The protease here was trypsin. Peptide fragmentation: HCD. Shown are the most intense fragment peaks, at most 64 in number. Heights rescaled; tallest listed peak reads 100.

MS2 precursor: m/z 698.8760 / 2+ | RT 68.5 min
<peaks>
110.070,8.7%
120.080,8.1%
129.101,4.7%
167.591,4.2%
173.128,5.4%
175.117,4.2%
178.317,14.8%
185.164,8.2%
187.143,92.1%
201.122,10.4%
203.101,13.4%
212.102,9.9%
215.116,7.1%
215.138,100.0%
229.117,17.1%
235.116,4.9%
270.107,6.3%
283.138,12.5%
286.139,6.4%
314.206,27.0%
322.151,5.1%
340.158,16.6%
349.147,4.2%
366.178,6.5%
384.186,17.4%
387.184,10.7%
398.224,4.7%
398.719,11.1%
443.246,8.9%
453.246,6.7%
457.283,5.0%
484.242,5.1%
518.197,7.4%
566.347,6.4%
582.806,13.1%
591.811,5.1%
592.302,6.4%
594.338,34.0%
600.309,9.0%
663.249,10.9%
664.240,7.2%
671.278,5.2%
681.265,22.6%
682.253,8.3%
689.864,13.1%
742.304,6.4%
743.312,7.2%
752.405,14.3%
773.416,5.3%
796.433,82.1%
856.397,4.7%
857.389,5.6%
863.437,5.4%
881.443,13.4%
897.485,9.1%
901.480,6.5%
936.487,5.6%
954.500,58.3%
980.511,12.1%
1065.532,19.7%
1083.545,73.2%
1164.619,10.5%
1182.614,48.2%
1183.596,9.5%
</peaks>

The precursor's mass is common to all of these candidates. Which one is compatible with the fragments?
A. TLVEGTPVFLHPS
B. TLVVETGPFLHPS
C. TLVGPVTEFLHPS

Answer A: TLVEGTPVFLHPS. Counting the matched b and y ions gives 14 for A, 9 for B and 9 for C.

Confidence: confident
Assigned peaks:
y2: 203.101
y3: 340.158
y4: 453.246
y5: 600.309
y7: 796.433
y7++: 398.719
y8: 897.485
y9: 954.500
y10: 1083.545
y11: 1182.614
y11++: 591.811
b2: 215.138
b3: 314.206
b4: 443.246
y3-H2O: 322.151
y9-H2O: 936.487
y10-H2O: 1065.532
y11-H2O: 1164.619
y11-H2O++: 582.806
a2: 187.143
precursor-H2O++: 689.864
internal VE-CO: 201.122
internal VE: 229.117
internal HP: 235.116
internal VEG: 286.139
internal VEGT: 387.184
internal PVFLH: 594.338
immonium H: 110.070
immonium F: 120.080